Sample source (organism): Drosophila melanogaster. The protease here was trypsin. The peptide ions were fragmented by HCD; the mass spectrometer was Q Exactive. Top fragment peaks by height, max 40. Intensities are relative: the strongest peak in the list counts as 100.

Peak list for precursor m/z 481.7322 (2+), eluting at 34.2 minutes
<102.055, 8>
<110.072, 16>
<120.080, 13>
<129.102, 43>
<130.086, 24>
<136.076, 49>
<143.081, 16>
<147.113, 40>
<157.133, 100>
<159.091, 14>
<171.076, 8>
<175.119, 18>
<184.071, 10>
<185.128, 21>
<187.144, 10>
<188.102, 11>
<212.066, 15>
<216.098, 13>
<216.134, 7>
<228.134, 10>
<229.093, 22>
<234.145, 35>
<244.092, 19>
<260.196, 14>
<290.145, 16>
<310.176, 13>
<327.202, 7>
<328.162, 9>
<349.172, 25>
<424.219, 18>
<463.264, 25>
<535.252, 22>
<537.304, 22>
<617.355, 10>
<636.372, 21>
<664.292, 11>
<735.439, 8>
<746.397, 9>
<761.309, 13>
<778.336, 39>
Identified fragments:
147.113 → y1
234.145 → y2
349.172 → y3
535.252 → y4
664.292 → y5
778.336 → y6
185.128 → b2
129.102 → y1-18
130.086 → y1-17
216.134 → y2-18
761.309 → y6-17
157.133 → a2
216.098 → int NE-28
228.134 → int LN
244.092 → int NE
102.055 → imm(E)
159.091 → imm(W)
Best hit: ALNEWDSK 99%
Elemental formula: C42H63N11O15 | Theoretical neutral mass: 961.4505 Da | Precursor mass error: -0.7 ppm | Intensity explained: 55% | Bonds covered: 6 of 7 | Measured neutral mass: 961.450 Da | Order taken from the database: A1-L2